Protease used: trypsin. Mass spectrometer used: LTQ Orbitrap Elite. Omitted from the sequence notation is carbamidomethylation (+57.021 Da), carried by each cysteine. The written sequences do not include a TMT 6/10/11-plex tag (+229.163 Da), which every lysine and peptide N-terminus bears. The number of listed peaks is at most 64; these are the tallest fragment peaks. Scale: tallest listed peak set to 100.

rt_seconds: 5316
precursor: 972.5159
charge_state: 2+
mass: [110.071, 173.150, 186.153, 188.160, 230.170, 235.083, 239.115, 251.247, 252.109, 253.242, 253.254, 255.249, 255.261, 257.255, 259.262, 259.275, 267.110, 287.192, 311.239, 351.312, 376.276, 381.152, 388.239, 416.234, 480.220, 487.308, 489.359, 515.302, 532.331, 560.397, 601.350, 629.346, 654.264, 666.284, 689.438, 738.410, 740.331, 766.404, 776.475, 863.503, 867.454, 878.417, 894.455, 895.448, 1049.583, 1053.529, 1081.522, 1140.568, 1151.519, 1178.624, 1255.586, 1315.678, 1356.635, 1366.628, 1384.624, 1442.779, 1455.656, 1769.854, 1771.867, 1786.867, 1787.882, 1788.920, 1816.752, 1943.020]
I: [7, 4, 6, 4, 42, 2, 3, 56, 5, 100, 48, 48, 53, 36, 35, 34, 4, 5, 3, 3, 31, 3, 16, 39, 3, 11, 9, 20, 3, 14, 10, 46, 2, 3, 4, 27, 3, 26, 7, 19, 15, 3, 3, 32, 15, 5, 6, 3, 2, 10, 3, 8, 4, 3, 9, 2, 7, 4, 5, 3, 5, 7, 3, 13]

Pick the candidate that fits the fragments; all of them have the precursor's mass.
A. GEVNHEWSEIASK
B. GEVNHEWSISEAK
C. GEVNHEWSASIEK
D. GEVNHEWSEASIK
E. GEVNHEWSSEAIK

The answer is E.

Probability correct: 0.99
Fragment assignments: 110.071 = immonium H, 230.170 = tag ion, 287.192 = b1, 376.276 = y1, 381.152 = internal NHE, 388.239 = a2, 416.234 = b2, 480.220 = internal EVNH, 487.308 = a3, 489.359 = y2, 515.302 = b3, 560.397 = y3, 601.350 = a4, 629.346 = b4, 689.438 = y4, 738.410 = a5, 766.404 = b5, 776.475 = y5, 863.503 = y6, 867.454 = a6, 878.417 = b6-NH3, 895.448 = b6, 1049.583 = y7, 1053.529 = a7, 1081.522 = b7, 1151.519 = b8-NH3, 1178.624 = y8, 1255.586 = b9, 1315.678 = y9, 1356.635 = a10, 1366.628 = b10-H2O, 1384.624 = b10, 1455.656 = b11